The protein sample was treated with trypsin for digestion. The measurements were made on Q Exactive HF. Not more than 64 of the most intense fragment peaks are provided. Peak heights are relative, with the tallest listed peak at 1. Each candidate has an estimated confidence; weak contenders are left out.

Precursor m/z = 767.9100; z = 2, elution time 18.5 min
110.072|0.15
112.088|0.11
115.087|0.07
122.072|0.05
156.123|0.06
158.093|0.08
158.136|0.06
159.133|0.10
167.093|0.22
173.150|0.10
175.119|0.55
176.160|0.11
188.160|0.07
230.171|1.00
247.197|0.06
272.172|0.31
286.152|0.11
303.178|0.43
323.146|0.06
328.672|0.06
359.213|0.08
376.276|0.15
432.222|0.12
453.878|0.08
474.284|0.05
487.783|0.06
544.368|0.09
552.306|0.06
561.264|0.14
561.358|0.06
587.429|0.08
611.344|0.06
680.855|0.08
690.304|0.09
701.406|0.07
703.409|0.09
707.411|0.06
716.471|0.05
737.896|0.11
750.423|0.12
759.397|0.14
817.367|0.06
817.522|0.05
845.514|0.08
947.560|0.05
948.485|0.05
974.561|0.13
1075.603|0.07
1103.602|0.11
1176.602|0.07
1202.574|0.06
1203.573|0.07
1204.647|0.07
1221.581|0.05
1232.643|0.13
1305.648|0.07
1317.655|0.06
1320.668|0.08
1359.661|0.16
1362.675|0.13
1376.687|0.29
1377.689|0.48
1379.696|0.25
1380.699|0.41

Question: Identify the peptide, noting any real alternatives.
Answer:
#1 [TMT6plex]-EK[TMT6plex]EEEEQR - 0.99

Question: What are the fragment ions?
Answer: imm. R-NH3 = 112.088, y1-NH3+ = 158.093, y1+ = 175.119, tag ion = 230.171, y2-NH3+ = 286.152, y2+ = 303.178, b1+ = 359.213, y3+ = 432.222, b4++ = 487.783, b5++ = 552.306, y4+ = 561.264, b7++ = 680.855, y5+ = 690.304, b2+ = 716.471, precursor-NH3++ = 759.397, a3+ = 817.522, b3+ = 845.514, b4+ = 974.561, a5+ = 1075.603, b5+ = 1103.602, y7+ = 1176.602, a6+ = 1204.647, b6+ = 1232.643

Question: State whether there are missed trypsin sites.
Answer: Total missed: 1 (after K2).

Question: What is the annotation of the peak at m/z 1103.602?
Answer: m/z 1103.602 is labelled b5+, which refers to the first 5 residues (EKEEE), charge 1+.

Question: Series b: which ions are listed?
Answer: b1, b2, b3, b4, b5, b6 and b7.